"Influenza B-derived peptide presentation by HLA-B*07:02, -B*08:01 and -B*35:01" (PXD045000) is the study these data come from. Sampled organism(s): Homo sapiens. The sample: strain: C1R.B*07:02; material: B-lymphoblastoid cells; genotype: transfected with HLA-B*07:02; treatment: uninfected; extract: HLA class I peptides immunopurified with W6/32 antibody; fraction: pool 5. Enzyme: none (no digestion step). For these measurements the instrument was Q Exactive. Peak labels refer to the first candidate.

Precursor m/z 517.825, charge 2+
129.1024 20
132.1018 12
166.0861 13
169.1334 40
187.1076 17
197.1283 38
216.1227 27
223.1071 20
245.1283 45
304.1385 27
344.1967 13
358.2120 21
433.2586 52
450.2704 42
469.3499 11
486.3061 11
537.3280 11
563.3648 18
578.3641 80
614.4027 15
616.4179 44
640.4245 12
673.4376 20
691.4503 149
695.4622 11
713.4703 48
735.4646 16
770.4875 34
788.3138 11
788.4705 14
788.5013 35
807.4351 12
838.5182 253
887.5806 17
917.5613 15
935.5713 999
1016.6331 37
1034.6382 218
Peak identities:
935.57: y8
838.52: y7
1034.64: prec
691.45: y6
578.36: y5
713.47: b6
245.13: int. PF
450.27: y4
169.13: a2
197.13: b2
358.21: int. PFL
223.11: y2
614.40: int. PFLKK
344.20: b3
166.09: y1
469.35: int. LKKV
695.46: b6-H2O
486.31: int. PFLK
Call: VPFLKKVGF
P(correct): 99%
Theoretical neutral mass: 1033.6324 Da; Share of listed intensity explained: 82%; Bond coverage: 8 of 8; Precursor neutral mass: 1033.635 Da; Residues whose order the peaks leave open: none